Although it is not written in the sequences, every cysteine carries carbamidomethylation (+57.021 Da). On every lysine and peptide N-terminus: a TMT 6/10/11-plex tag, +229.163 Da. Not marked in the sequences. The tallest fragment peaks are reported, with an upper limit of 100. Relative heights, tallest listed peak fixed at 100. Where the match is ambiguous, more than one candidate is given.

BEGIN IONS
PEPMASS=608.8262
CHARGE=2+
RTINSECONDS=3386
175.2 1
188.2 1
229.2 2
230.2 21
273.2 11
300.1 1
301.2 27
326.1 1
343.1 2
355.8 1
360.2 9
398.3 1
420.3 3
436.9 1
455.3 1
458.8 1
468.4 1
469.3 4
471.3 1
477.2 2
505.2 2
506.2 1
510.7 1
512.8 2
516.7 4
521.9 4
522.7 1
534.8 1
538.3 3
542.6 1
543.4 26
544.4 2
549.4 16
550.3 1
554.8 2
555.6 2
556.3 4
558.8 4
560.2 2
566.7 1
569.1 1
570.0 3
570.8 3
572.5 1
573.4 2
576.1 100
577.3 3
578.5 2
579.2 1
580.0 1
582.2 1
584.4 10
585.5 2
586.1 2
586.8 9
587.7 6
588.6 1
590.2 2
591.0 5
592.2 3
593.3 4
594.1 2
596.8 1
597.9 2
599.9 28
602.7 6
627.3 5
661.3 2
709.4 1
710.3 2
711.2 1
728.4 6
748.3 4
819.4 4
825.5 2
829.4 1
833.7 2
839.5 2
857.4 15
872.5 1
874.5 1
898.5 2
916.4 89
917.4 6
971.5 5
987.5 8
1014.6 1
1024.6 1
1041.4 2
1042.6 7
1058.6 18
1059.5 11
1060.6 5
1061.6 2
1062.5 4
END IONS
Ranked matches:
1) APASATENAR | 99%
Explained intensity: 39%
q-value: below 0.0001
From protein: Echinoderm microtubule-associated protein-like 4 (Eml4, A0A0G2K2Z0)
Protein positions: 895-904
Residues whose order the peaks leave open: none
Fragment assignments:
273.2,a(1)
301.2,b(1)
343.1,y(3)-NH3
360.2,y(3)
469.3,b(3)
538.3,b(4)-H2O
556.3,b(4)
599.9,prec-H2O^2
627.3,b(5)
728.4,b(6)
748.3,y(7)
819.4,y(8)
857.4,b(7)
898.5,y(9)-H2O
916.4,y(9)
917.4,y(9) isotope
971.5,b(8)
1042.6,b(9)

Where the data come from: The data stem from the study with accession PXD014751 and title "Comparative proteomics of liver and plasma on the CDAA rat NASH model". The sample material stems from Rattus norvegicus. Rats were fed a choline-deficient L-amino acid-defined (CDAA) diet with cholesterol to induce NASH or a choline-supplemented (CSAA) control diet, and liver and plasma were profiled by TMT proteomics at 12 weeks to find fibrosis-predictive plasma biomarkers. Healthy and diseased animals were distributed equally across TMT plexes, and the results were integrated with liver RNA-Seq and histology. Recorded for this sample: strain: Han Wistar (RjHan:WI); time: 12 weeks on diet; diet: CDAA and CSAA animals mixed in one TMT plex. The digesting enzyme was trypsin. Precursors were fragmented using CID; instrument: Orbitrap Fusion Lumos. Fragments were measured at unit resolution, so match them within 0.5 m/z.